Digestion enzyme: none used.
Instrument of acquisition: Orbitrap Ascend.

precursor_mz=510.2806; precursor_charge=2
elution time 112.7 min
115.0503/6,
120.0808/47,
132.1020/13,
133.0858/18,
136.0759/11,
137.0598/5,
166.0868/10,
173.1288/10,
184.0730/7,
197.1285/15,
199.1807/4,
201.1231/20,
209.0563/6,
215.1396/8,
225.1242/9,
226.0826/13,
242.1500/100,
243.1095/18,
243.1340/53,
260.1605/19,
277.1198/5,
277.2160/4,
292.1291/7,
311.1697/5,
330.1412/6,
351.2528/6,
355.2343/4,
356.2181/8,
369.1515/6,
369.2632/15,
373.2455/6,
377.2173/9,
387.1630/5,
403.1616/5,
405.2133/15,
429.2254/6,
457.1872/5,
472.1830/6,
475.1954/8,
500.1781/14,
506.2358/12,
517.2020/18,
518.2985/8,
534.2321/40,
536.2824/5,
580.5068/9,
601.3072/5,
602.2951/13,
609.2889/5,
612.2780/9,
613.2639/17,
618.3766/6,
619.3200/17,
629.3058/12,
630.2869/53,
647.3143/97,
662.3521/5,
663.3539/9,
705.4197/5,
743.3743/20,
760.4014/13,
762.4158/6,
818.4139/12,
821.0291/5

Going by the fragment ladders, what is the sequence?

The precursor ion (m/z 510.2806, charge 2+) has a neutral mass of 1018.547 Da.

With water plus a proton (19.018) as the starting point, the y ladder from the C-terminus reads:
y1 132.1020: +113.0842 = L/I
y2 260.1605: +128.0585 = Q
y3 373.2455: +113.0850 = L/I
Intact peptide (MH+) less the final y ion: 646.31 = a gap (residues unknown)

b ladder (N-terminus first), start = proton (1.007):
b2 243.1095: +242.1022 = perhaps N + Q (order unknown)
b3 330.1412: +87.0317 = S
b4 387.1630: +57.0218 = G
b5 534.2321: +147.0691 = F
b6 647.3143: +113.0822 = L/I
b7 760.4014: +113.0871 = L/I
Step from the final b ion to the whole peptide (MH+ - H2O): 241.14 = perhaps L/I + Q (order unknown)

So far the sequence reads <242.1022>SGFLLQL, with masses in place of the unread parts. Leu and Ile weigh the same, so both are written L.

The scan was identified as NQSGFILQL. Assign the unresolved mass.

Gap 242.1022 -> NQ (242.102)
Calculated mass 1018.545 Da; observed 1018.547 Da.

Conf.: almost certain
Peak assignments: 120.0808 immonium F, 132.1020 y(1), 226.0826 b(2)-NH3, 242.1500 y(2)-H2O, 243.1095 b(2), 243.1340 y(2)-NH3, 260.1605 y(2), 292.1291 internal SGF, 330.1412 b(3), 355.2343 y(3)-H2O, 356.2181 y(3)-NH3, 369.1515 b(4)-H2O, 373.2455 y(3), 387.1630 b(4), 405.2133 internal SGFI, 506.2358 a(5), 517.2020 b(5)-NH3, 534.2321 b(5), 619.3200 a(6), 629.3058 b(6)-H2O, 630.2869 b(6)-NH3, 647.3143 b(6), 743.3743 b(7)-NH3, 760.4014 b(7)